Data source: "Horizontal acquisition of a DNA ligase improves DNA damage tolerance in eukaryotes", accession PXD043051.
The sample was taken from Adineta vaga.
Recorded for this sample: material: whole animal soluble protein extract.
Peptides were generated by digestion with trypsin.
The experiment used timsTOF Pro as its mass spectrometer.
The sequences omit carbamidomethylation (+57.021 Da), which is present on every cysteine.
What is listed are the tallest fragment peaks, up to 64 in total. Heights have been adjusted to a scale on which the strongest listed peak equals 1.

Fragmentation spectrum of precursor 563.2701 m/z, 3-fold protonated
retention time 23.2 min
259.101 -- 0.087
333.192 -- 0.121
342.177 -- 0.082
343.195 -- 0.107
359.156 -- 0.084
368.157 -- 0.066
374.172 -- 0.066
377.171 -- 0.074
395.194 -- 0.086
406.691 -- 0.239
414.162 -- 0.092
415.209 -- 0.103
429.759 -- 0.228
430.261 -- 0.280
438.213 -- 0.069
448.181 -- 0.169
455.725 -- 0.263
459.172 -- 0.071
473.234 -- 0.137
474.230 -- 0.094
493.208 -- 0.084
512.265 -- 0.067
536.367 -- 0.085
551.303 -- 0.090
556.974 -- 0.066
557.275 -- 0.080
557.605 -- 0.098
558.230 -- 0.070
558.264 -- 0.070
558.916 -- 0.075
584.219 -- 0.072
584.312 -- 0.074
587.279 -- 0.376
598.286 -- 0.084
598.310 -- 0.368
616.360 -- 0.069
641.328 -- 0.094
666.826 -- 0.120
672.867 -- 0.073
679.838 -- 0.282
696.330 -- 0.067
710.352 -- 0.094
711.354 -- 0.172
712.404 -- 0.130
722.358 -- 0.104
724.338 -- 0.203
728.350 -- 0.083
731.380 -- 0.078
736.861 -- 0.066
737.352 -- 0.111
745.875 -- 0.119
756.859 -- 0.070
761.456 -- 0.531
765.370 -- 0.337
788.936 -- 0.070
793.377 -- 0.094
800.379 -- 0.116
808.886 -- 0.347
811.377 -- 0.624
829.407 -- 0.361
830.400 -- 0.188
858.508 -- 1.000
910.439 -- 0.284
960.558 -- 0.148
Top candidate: ASGNYATIVSHNPDGGK, 99%
Modifications: none | Elemental formula: C71H110N22O26 | Monoisotopic mass: 1686.7962 Da | Precursor mass error: -4.6 ppm | Share of listed intensity explained: 39% | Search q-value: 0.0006 | Residues whose order the peaks leave open: A6-T7, P13-K17
Annotated peaks:
mz,ion
473.234,y5
587.279,y6 +N
724.338,y7 +H
811.377,y8 +S
910.439,y9 +V
455.725,y9^2
512.265,y10^2 +I
598.310,y12^2 +AT
679.838,y13^2 +Y
736.861,y14^2 +N
765.370,y15^2 +G
808.886,y16^2 +S
493.208,b5
359.156,y4-NH3
728.350,y14-NH3^2
756.859,y15-NH3^2
800.379,y16-NH3^2
557.275,prec-H2O^3
438.213,internal VSHN
557.605,prec-H2O^3 iso1